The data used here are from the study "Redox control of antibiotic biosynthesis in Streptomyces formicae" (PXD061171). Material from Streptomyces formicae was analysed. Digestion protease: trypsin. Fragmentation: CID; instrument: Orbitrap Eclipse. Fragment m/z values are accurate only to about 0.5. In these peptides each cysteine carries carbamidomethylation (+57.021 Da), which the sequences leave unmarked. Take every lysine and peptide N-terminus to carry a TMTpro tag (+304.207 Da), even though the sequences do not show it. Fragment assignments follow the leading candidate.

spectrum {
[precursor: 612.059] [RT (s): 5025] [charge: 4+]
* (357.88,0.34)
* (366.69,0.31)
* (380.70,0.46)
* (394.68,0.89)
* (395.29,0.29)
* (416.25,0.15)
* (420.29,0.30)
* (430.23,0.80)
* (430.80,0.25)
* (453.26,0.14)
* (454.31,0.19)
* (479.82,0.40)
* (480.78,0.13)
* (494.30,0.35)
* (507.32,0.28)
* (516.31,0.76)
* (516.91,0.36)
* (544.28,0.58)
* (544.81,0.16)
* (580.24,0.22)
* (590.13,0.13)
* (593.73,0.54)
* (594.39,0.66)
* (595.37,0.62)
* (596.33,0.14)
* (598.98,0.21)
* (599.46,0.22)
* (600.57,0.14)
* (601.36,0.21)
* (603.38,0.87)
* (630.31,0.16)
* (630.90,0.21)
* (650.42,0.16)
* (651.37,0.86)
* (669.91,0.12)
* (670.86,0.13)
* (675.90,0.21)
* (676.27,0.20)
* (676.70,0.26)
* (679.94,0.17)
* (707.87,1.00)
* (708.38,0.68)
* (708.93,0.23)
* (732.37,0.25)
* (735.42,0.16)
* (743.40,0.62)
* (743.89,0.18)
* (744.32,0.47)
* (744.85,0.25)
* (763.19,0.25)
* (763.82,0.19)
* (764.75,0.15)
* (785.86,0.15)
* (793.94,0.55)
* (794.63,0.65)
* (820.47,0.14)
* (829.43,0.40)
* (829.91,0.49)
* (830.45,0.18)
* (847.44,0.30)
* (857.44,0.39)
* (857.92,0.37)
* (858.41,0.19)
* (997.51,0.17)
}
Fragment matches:
494.30	y4
732.37	y6
847.44	y7
516.31	y9^2
630.31	y11^2
679.94	y12^2
793.94	y14^2
829.91	y15^2
676.27	y18^3
420.29	b1
580.24	b2
651.37	b3
394.68	b4^2
430.23	b5^2
479.82	b6^2
544.28	b7^2
650.42	b9^2
707.87	b10^2
743.40	b11^2
857.44	b13^2
ID: DCAHAVEVLDALDHTAFTR (99%)
Mods: only the fixed ones
Elemental formula: C99[13C]7H166N28[15N]2O34S
Cleavages seen: 14 of 18
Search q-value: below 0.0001
Species: Streptomyces formicae
Observed mass: 2444.207 Da